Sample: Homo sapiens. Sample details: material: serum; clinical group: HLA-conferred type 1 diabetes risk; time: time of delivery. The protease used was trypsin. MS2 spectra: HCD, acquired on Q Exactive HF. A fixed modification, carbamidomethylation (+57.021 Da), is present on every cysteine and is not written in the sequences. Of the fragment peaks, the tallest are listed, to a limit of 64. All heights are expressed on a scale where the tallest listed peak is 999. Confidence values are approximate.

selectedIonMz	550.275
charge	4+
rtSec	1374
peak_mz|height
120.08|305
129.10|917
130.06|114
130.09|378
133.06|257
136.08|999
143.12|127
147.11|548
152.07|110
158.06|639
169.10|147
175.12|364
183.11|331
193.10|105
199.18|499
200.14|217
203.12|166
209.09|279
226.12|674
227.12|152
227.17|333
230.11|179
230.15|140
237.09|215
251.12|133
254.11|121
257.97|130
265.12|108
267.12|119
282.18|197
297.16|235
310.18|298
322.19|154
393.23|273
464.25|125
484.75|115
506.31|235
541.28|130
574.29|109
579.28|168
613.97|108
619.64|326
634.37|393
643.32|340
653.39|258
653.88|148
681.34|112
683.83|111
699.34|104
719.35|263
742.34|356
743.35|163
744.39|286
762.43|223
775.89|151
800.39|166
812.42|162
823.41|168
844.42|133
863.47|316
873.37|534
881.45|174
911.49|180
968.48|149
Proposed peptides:
* [Carbamyl]-NLASRPYTFHSHGITYYK | 90%
Monoisotopic mass: 2197.0705 Da
Intensity explained: 36%
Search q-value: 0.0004
Organism: Homo sapiens
Peaks accounted for: immonium F = 120.08, y_1-H2O+ = 129.10, a_1+ = 130.06, y_1-NH3+ = 130.09, immonium Y = 136.08, y_1+ = 147.11, b_1+ = 158.06, b_2-NH3+ = 254.11, y_2+ = 310.18, y_8++ = 484.75, y_4+ = 574.29, y_15+++ = 619.64, y_16+++ = 643.32, y_6+ = 744.39, y_7+ = 881.45, y_8+ = 968.48